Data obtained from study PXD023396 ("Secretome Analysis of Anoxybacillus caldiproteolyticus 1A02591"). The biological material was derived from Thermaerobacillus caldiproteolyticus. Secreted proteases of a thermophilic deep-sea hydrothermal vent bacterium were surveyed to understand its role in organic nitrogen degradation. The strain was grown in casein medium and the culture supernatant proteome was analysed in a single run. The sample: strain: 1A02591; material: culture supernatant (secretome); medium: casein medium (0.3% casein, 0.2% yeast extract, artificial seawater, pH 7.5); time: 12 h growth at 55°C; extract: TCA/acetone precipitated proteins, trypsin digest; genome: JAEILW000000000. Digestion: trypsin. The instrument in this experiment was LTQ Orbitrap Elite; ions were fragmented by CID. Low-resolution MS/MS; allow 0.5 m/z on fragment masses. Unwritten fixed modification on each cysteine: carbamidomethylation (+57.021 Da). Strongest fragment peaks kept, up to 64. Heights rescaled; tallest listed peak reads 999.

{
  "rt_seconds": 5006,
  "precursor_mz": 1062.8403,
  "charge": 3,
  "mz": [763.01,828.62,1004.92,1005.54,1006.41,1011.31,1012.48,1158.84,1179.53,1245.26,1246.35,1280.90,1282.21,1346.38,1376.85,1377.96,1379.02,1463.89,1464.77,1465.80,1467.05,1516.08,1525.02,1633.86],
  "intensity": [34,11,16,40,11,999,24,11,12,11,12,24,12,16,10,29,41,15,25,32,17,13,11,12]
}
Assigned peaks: y14++ 763.01; y23++ 1280.90; b26++ 1377.96
Possible peptides:
1. GVPGGQMANTEDVENYPGYEHILGPELATK [90%]
Elemental formula: C139H212N36O48S; Calculated monoisotopic mass: 3185.4975 Da; Precursor mass error: +0.5 ppm; Explained intensity: 6%; Backbone bonds with an ion: 3 of 29; Precursor neutral mass: 3185.499 Da